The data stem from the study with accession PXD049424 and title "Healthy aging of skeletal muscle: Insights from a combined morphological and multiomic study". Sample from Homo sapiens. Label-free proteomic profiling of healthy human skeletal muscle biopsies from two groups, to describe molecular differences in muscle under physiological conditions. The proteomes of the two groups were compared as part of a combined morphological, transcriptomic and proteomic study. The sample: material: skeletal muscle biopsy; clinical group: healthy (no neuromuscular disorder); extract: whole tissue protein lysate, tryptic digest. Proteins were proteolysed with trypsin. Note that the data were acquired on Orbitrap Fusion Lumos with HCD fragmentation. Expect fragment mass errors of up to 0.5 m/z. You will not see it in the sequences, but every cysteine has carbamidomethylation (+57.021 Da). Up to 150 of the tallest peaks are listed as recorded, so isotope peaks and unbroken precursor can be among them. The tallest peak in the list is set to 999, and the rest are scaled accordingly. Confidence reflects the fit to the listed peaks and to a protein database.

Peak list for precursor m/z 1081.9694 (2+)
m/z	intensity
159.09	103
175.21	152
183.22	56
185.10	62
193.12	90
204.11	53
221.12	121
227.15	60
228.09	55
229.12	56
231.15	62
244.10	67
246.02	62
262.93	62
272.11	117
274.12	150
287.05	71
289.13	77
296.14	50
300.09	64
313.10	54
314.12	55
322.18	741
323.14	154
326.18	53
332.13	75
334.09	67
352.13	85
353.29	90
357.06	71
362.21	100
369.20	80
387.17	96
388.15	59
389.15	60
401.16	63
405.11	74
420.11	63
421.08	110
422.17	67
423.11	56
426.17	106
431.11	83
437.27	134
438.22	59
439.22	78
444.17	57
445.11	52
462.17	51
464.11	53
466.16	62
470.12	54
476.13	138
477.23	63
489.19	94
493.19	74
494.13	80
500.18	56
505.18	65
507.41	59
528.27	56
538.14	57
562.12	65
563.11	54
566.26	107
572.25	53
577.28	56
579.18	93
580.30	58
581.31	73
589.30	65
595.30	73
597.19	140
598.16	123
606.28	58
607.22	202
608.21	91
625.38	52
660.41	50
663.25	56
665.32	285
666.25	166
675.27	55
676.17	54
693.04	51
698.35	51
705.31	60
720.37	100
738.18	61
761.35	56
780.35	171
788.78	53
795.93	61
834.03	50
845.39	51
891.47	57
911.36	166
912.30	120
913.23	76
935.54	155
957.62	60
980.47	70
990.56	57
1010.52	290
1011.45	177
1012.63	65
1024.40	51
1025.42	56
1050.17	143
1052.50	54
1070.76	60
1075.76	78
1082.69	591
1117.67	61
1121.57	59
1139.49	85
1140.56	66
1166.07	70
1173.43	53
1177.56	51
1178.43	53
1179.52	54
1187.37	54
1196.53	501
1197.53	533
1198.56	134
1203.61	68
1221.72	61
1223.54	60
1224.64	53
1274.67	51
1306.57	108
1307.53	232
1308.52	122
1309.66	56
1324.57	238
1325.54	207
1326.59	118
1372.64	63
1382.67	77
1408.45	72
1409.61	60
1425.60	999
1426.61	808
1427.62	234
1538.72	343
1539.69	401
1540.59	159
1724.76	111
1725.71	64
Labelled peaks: imm(W) (159.09), y1 (175.21), a2 (193.12), b2 (221.12), y2 (322.18), b3-H2O (334.09), b3 (352.13), b4-H2O (421.08), y3 (437.27), b4 (439.22), y4 (566.26), a5 (597.19), b5-H2O (607.22), b5-H2O isotope (608.21), b5 (625.38), y5 (665.32), b6-H2O (720.37), y6 (780.35), y7 (911.36), y7 isotope (912.30), y8 (1010.52), y8 isotope (1011.45), b9 (1024.40), y9-H2O (1121.57), y9 (1139.49), y9 isotope (1140.56), y10-H2O (1178.43), y10-NH3 (1179.52), y10 (1196.53), y11-H2O (1306.57), y11-NH3 (1307.53), y11-NH3 isotope (1308.52), y11 (1324.57), y11 isotope (1325.54), y12 (1425.60), y12 isotope (1426.61), y13 (1538.72), y13 isotope (1539.69), y14 (1724.76), y14 isotope (1725.71)
Likeliest peptide: GYMSWITQGEVMDVEDFR (prob. 90%)
PTMs: none
Elemental formula: C95H139N23O31S2
Explained intensity: 47%
Backbone bonds with an ion: 16 of 17
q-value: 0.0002
Protein match: Voltage-dependent L-type calcium channel subunit alpha-1S (CACNA1S, Q13698)
Residues: 365-382
Precursor neutral mass: 2161.924 Da